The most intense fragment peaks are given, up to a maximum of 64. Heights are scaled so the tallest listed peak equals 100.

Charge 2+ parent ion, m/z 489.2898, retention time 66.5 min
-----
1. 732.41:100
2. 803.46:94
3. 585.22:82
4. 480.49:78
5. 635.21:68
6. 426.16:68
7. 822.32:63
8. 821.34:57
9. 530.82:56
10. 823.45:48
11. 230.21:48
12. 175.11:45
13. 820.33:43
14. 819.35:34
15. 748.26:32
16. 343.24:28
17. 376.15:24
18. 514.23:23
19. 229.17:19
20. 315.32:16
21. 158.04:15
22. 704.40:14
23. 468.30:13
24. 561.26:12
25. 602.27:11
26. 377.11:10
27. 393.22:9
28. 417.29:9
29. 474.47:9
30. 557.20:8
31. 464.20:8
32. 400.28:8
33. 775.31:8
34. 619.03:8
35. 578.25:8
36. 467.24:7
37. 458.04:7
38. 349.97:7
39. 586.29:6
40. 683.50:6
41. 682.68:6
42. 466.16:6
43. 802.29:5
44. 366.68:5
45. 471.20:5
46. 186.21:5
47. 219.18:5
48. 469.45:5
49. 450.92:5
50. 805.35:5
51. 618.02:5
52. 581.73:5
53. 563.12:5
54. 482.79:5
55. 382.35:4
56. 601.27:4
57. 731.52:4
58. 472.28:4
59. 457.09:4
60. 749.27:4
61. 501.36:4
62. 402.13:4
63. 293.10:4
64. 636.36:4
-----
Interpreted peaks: [(175.11, "y1+"), (393.22, "y3+"), (464.20, "y4+"), (578.25, "y5+"), (635.21, "y6+"), (343.24, "b1+"), (400.28, "b2+"), (514.23, "b3+"), (585.22, "b4+"), (732.41, "b5+"), (803.46, "b6+"), (158.04, "y1-NH3+"), (229.17, "y2-NH3+"), (376.15, "y3-NH3+"), (561.26, "y5-NH3+"), (382.35, "b2-H2O+"), (315.32, "a1+"), (704.40, "a5+"), (480.49, "parent-H2O++"), (586.29, "b4+ 13C"), (636.36, "y6+ 13C")]
Best candidate: (tmt)-LGNAFAR
Match probability: 0.99
Modified residues: a TMT 6/10/11-plex tag on the N-terminus
Elemental formula: C41[13C]4H73N12[15N]O11
Mass error: -0.7 ppm
Explained intensity: 50%
Bonds covered: 6 of 6
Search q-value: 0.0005
Protein: Nuclear transport factor 2 (PAPYR_1340, A0ABQ8UTJ8)
Residues: 8-14
Taxon: Paratrimastix pyriformis
Stretches of unproven order: none

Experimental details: This sample is of Paratrimastix pyriformis origin. Proteolysis was carried out with trypsin. Instrument and fragmentation method: Orbitrap Fusion, CID. Fragments were measured at unit resolution, so match them within 0.5 m/z.